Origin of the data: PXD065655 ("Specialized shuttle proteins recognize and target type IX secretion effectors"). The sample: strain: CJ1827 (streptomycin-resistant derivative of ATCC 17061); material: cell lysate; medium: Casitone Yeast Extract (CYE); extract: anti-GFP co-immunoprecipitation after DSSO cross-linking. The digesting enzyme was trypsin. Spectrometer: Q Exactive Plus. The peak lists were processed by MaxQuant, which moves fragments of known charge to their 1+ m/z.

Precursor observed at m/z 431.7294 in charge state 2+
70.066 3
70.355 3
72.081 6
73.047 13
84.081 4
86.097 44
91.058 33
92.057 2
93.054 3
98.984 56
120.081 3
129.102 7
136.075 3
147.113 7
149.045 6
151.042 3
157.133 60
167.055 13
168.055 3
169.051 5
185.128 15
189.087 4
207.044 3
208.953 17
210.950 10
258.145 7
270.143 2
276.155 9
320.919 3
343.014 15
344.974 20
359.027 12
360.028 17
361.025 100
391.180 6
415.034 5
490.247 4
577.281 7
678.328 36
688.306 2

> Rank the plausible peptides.
AITSVDEK (99%)

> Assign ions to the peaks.
147.11 is y1+ +K, 276.16 is y2+ +E, 391.18 is y3+ +D, 490.25 is y4+ +V, 577.28 is y5+ +S, 678.33 is y6+ +T, 185.13 is b2+ +AI, 129.10 is y1-H2O+, 258.15 is y2-H2O+, 157.13 is a2+, 72.08 is imm. V, 84.08 is imm. K-NH3, 86.10 is imm. L/I

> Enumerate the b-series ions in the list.
b2.

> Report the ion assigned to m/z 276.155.
The ion at m/z 276.155 is y2+, corresponding to the last 2 residues (EK), charge 1+.